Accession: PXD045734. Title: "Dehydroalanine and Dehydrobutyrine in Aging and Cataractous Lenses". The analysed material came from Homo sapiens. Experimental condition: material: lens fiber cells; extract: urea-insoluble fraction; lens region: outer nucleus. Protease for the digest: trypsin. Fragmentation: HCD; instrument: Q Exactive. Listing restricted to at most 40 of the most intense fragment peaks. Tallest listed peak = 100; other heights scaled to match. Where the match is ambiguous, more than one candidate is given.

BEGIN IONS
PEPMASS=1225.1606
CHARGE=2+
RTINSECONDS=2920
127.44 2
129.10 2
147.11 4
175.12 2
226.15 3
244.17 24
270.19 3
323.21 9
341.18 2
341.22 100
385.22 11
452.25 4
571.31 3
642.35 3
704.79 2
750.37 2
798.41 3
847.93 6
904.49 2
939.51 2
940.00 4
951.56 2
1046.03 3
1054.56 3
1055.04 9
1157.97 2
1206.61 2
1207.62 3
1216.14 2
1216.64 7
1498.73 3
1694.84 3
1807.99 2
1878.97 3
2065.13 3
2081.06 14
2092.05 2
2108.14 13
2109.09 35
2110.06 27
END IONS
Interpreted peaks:
y1	147.11
y2	244.17
y3	341.22
y5	571.31
y9	951.56
b2	270.19
b3	385.22
b5	642.35
b9	1207.62
b12	1498.73
b13++	798.41
b14	1694.84
b14++	847.93
b15++	904.49
b16	1878.97
b16++	940.00
b18	2109.09
b18++	1055.04
y1-H2O	129.10
y2-H2O	226.15
y3-H2O	323.21
y4-H2O	452.25
b18-NH3	2092.05
b18-H2O++	1046.03
parent-H2O++	1216.14
parent-NH3++	1216.64
Possible sequences:
#1 LRDKQ(+0.98)WHLEGSFPVLATEPPK - 80%
Measured neutral mass: 2448.307 Da